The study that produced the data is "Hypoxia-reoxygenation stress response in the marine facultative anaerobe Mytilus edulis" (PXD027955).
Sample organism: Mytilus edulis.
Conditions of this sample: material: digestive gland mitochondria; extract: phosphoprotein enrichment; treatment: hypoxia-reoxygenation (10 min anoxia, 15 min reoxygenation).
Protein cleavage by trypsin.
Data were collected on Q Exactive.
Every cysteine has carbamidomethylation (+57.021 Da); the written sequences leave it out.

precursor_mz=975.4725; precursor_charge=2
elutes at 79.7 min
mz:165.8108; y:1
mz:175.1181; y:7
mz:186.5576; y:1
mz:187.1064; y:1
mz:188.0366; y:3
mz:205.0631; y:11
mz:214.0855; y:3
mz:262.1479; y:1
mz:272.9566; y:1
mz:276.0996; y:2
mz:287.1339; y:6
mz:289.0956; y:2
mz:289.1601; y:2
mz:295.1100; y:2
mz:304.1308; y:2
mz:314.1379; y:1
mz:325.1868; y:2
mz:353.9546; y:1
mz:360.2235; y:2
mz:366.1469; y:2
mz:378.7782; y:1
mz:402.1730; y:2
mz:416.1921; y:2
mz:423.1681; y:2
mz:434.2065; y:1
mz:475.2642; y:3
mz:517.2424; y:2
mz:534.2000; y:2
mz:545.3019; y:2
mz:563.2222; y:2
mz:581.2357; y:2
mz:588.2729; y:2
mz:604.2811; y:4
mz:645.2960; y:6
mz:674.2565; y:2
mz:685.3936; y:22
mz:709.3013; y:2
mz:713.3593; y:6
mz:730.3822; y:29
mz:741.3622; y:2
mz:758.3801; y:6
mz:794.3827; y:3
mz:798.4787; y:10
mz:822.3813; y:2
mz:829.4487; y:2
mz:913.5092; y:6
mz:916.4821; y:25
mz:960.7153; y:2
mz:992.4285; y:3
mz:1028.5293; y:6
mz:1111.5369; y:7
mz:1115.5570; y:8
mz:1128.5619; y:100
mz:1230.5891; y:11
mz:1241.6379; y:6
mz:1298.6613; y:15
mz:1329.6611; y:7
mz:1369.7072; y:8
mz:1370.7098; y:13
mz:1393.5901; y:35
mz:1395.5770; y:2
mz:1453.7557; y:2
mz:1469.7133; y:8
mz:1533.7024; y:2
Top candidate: TGQFM[+15.9949]AGIPDSVPSSAVNR
Est. probability: 99%
Calculated monoisotopic mass: 1948.9313 Da; Mass error: -0.4 ppm; Backbone bonds with an ion: 11 of 18; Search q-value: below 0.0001; Precursor neutral mass: 1948.930 Da; Order not shown by the fragments: T1-Q3, P9-D10, P13-V17
Marked peaks:
mz:165.8108; y:1; assignment:unassigned
mz:175.1181; y:7; assignment:y1+
mz:186.5576; y:1; assignment:unassigned
mz:187.1064; y:1; assignment:SV internal
mz:188.0366; y:3; assignment:unassigned
mz:205.0631; y:11; assignment:unassigned
mz:214.0855; y:3; assignment:unassigned
mz:262.1479; y:1; assignment:unassigned
mz:272.9566; y:1; assignment:unassigned
mz:276.0996; y:2; assignment:M[+15.9949]AG internal
mz:287.1339; y:6; assignment:b3+
mz:289.0956; y:2; assignment:unassigned
mz:289.1601; y:2; assignment:y2+
mz:295.1100; y:2; assignment:FM[+15.9949] internal
mz:304.1308; y:2; assignment:unassigned
mz:314.1379; y:1; assignment:unassigned
mz:325.1868; y:2; assignment:unassigned
mz:353.9546; y:1; assignment:unassigned
mz:360.2235; y:2; assignment:unassigned
mz:366.1469; y:2; assignment:FM[+15.9949]A internal
mz:378.7782; y:1; assignment:unassigned
mz:402.1730; y:2; assignment:unassigned
mz:416.1921; y:2; assignment:b4-H2O+
mz:423.1681; y:2; assignment:QFM[+15.9949] internal
mz:434.2065; y:1; assignment:b4+
mz:475.2642; y:3; assignment:unassigned
mz:517.2424; y:2; assignment:b5-CH4SO+
mz:534.2000; y:2; assignment:unassigned
mz:545.3019; y:2; assignment:unassigned
mz:563.2222; y:2; assignment:b5-H2O+
mz:581.2357; y:2; assignment:b5+
mz:588.2729; y:2; assignment:b6-CH4SO+
mz:604.2811; y:4; assignment:unassigned
mz:645.2960; y:6; assignment:b7-CH4SO+
mz:674.2565; y:2; assignment:unassigned
mz:685.3936; y:22; assignment:unassigned
mz:709.3013; y:2; assignment:b7+
mz:713.3593; y:6; assignment:y7-NH3+
mz:730.3822; y:29; assignment:y7+
mz:741.3622; y:2; assignment:unassigned
mz:758.3801; y:6; assignment:b8-CH4SO+
mz:794.3827; y:3; assignment:a8+
mz:798.4787; y:10; assignment:unassigned
mz:822.3813; y:2; assignment:b8+
mz:829.4487; y:2; assignment:y8+
mz:913.5092; y:6; assignment:unassigned
mz:916.4821; y:25; assignment:y9+
mz:960.7153; y:2; assignment:unassigned
mz:992.4285; y:3; assignment:unassigned
mz:1028.5293; y:6; assignment:unassigned
mz:1111.5369; y:7; assignment:y11-NH3+
mz:1115.5570; y:8; assignment:unassigned
mz:1128.5619; y:100; assignment:y11+
mz:1230.5891; y:11; assignment:unassigned
mz:1241.6379; y:6; assignment:y12+
mz:1298.6613; y:15; assignment:y13+
mz:1329.6611; y:7; assignment:unassigned
mz:1369.7072; y:8; assignment:y14+
mz:1370.7098; y:13; assignment:y14+ isotope
mz:1393.5901; y:35; assignment:unassigned
mz:1395.5770; y:2; assignment:unassigned
mz:1453.7557; y:2; assignment:unassigned
mz:1469.7133; y:8; assignment:unassigned
mz:1533.7024; y:2; assignment:unassigned